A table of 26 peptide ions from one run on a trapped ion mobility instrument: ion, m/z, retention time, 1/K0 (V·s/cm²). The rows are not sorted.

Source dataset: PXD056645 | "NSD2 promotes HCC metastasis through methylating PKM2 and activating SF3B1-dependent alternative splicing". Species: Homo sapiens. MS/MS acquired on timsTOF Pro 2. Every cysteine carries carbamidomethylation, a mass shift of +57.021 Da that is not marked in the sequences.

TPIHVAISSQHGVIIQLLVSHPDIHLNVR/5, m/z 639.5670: 50.0 min, 1/K0 0.947
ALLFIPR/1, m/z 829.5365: 44.6 min, 1/K0 1.321
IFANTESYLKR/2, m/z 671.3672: 26.1 min, 1/K0 0.976
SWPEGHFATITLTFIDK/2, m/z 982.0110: 53.3 min, 1/K0 1.209
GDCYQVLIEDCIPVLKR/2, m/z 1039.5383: 50.3 min, 1/K0 1.272
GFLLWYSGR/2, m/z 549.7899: 51.5 min, 1/K0 0.872
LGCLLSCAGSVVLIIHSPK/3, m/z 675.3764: 52.3 min, 1/K0 0.973
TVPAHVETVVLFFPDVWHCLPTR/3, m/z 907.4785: 57.4 min, 1/K0 1.106
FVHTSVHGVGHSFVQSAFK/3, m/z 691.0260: 25.2 min, 1/K0 0.957
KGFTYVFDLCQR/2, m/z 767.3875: 41.4 min, 1/K0 1.042
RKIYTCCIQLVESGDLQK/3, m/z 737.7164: 30.5 min, 1/K0 0.943
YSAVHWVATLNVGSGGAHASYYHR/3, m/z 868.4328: 34.5 min, 1/K0 1.038
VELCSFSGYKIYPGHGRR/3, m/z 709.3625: 28.8 min, 1/K0 0.955
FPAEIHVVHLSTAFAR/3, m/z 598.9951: 40.0 min, 1/K0 0.864
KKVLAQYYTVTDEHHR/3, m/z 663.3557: 13.5 min, 1/K0 0.923
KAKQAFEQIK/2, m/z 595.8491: 9.6 min, 1/K0 0.934
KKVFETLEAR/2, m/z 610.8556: 16.5 min, 1/K0 0.917
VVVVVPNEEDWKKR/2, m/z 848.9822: 29.0 min, 1/K0 1.137
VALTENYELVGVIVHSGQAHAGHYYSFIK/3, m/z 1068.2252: 50.0 min, 1/K0 1.278
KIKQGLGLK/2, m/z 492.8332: 9.7 min, 1/K0 0.874
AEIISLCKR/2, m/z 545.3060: 23.1 min, 1/K0 0.845
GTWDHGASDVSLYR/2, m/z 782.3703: 27.5 min, 1/K0 1.036
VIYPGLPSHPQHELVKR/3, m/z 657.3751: 24.7 min, 1/K0 0.876
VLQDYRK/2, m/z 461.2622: 10.2 min, 1/K0 0.811
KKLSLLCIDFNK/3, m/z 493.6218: 38.7 min, 1/K0 0.766
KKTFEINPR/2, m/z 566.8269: 11.9 min, 1/K0 0.906